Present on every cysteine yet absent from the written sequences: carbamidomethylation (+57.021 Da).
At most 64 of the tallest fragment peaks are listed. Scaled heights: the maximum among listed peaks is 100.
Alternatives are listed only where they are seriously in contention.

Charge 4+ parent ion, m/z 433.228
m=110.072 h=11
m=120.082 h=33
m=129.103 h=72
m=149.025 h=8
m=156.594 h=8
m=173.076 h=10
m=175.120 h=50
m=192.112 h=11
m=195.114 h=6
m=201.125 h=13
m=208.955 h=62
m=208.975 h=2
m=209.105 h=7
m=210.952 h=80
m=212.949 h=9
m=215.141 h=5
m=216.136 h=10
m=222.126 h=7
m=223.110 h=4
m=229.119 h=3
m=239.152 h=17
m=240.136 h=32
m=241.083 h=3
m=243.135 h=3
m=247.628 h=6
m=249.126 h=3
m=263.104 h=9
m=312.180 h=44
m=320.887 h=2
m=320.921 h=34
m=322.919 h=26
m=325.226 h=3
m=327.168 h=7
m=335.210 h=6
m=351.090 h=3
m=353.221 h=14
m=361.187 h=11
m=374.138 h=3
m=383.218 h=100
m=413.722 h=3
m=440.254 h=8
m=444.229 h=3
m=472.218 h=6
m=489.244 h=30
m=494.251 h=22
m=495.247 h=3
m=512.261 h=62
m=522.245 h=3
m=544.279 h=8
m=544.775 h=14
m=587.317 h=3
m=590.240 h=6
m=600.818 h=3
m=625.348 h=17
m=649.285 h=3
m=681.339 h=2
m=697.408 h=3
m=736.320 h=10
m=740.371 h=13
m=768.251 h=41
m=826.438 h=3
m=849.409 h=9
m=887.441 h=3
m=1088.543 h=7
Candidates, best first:
#1 QKISKEEFDLEAHR (prob. 99%)
Chemical formula: C75H120N22O25
Explained intensity: 53%
Bond coverage: 7 of 13
Species: Homo sapiens
Order not fixed by the main ion series: Q1-E7
Annotated peaks:
175.120	y1
312.180	y2
156.594	y2++
383.218	y3
192.112	y3++
512.261	y4
625.348	y5
740.371	y6
887.441	y7
444.229	y7++
494.251	y4-H2O
247.628	y4-H2O++
239.152	b2-H2O
240.136	b2-NH3
353.221	b3-NH3
440.254	b4-NH3
826.438	b7-NH3
413.722	b7-NH3++
1088.543	b9-NH3
544.279	b9-H2O++
544.775	b9-NH3++
600.818	b10-H2O++
201.125	internal IS
209.105	internal AH
215.141	internal LE-CO
216.136	internal SK
229.119	internal DL
243.135	internal LE
263.104	internal FD
110.072	H immonium
120.082	F immonium

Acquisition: The sample analysed here came from Homo sapiens. The proteins underwent trypsin digestion. Fragmentation by HCD.